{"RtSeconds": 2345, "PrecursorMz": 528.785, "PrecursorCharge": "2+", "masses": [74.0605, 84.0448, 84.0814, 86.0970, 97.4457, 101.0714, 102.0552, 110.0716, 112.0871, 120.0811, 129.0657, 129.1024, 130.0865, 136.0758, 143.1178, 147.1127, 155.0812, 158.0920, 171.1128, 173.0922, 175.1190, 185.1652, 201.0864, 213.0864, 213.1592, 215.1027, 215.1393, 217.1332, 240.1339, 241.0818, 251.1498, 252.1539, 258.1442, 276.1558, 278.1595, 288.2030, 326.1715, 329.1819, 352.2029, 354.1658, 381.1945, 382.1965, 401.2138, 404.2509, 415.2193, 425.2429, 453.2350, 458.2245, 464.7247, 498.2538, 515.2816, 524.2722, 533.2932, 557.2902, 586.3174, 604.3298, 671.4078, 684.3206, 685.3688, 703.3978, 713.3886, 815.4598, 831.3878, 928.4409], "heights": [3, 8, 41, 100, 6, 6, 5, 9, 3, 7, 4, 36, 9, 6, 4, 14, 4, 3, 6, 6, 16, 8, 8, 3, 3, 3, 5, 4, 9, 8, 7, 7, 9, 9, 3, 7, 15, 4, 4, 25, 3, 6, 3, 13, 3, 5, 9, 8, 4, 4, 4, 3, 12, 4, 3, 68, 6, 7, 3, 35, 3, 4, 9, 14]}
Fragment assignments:
147.11  y1
276.16  y2
404.25  y3
533.29  y4
604.33  y5
703.40  y6
352.20  y6++
241.08  b2
354.17  b3
453.24  b4
524.27  b5
129.10  y1-H2O
130.09  y1-NH3
258.14  y2-H2O
515.28  y4-H2O
586.32  y5-H2O
84.04  a1
213.09  a2
326.17  a3
425.24  a4
143.12  int VA-CO
171.11  int VA
173.09  int AE-CO
185.17  int IV-CO
201.09  int AE
213.16  int IV
329.18  int AEK
458.22  int AEKE
84.08  immonium K-NH3
86.10  immonium L/I
101.07  immonium Q
102.06  immonium E
Best match: (-17.03)-QEIVAEKEK (highly likely)
PTMs: cyclisation to pyroglutamate on the N-terminus | Matched intensity: 73% | Bonds covered: 7 of 8 | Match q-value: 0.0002 | Protein match: Coronin-1C (Coro1c, Q9WUM4) | Organism: Mus musculus | Observed mass: 1055.555 Da | Order taken from the database: Q1-E2

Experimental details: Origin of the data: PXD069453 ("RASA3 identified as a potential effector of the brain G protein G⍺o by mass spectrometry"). In terms of species, the sample is from Mus musculus. Digestion was done with trypsin. The spectra come from Q Exactive Plus, and fragmentation was by HCD.